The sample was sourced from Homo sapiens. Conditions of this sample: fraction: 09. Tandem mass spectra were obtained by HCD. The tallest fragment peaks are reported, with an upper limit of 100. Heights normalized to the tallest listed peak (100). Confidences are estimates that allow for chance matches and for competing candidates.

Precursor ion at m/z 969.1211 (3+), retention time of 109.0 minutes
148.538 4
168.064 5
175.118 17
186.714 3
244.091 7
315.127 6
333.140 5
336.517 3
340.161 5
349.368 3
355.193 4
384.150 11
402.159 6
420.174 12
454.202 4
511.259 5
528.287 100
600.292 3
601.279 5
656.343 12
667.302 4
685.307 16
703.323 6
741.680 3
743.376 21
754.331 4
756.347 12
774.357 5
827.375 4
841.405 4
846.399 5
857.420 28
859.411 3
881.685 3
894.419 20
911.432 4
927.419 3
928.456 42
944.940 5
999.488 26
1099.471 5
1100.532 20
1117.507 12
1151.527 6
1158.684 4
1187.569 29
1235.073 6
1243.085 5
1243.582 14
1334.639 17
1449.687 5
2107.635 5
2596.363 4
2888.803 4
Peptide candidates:
- SSSASPSVAAGNTPNQNFSTAANSQPQQR isolated at M+1: fairly confident, 90%
Molecular formula: C117H186N40O47; Intensity explained: 82%; Protein: Nuclear receptor coactivator 5 (NCOA5, Q9HCD5); Location: 448-476; Organism: Homo sapiens; Measured neutral mass: 2904.341 Da (M+1 peak)
Ions assigned: y1+ at 175.118, y4+ at 528.287, y5+ at 656.343, y6+ at 743.376, y7+ at 857.420, y8+ at 928.456, y9+ at 999.488, y10+ at 1100.532, y11+ at 1187.569, y12+ at 1334.639, y16++ at 894.419, y17++ at 944.940, y24++ at 1243.085, b4+ at 333.140, b5+ at 420.174, b8+ at 703.323, b9+ at 774.357, b13+ at 1117.507, y4-NH3+ at 511.259, y8-NH3+ at 911.432, b3-H2O+ at 244.091, b4-H2O+ at 315.127, b5-H2O+ at 402.159, b8-H2O+ at 685.307, b9-H2O+ at 756.347, b10-H2O+ at 827.375, int(PNQ) at 340.161, int(PSVA) at 355.193, int(PNQN) at 454.202, y24++ isotope at 1243.582